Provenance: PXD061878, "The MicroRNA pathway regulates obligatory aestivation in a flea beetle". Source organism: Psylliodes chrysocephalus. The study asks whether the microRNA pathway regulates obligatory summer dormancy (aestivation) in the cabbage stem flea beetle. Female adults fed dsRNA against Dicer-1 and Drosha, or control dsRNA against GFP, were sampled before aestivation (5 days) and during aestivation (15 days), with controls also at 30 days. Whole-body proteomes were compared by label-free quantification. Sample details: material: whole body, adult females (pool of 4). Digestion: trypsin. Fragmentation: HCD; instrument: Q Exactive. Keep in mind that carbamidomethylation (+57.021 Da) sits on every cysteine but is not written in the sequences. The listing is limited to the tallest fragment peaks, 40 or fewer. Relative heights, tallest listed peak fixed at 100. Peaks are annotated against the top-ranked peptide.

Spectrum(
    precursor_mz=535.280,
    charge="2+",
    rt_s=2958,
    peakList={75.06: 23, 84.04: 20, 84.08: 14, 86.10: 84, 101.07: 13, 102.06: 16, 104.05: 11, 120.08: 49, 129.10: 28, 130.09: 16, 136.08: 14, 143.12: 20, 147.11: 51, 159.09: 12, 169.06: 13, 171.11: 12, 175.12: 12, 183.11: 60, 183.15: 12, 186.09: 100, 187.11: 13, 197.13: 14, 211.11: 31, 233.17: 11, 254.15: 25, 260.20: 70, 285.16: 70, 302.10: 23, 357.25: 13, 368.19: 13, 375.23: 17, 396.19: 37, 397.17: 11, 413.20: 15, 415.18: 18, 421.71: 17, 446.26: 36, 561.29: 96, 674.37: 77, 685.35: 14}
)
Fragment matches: {"y1": 147.11, "y2": 260.20, "y3": 375.23, "y4": 446.26, "y5": 561.29, "y6": 674.37, "b2": 211.11, "b4": 396.19, "y1-18": 129.10, "y1-17": 130.09, "y8-17^2": 421.71, "a1": 84.04, "a2": 183.11, "a4": 368.19, "GQ internal": 186.09, "VGQ internal": 285.16, "DAD internal": 302.10, "IDAD internal": 415.18, "K-17 immonium": 84.08, "L/I immonium": 86.10, "Q immonium": 101.07}
Candidate: [-17.0265]-QVGQIDADLK - very strong, 99%
Formula: C46H76N12O17 | Cleavages seen: 7 of 9 | From protein: V-type proton ATPase subunit C (PSYICH_LOCUS14409, A0A9P0D8M1) | Residues: 190-199 | Measured neutral mass: 1068.545 Da | Order taken from the database: Q1-V2, G3-Q4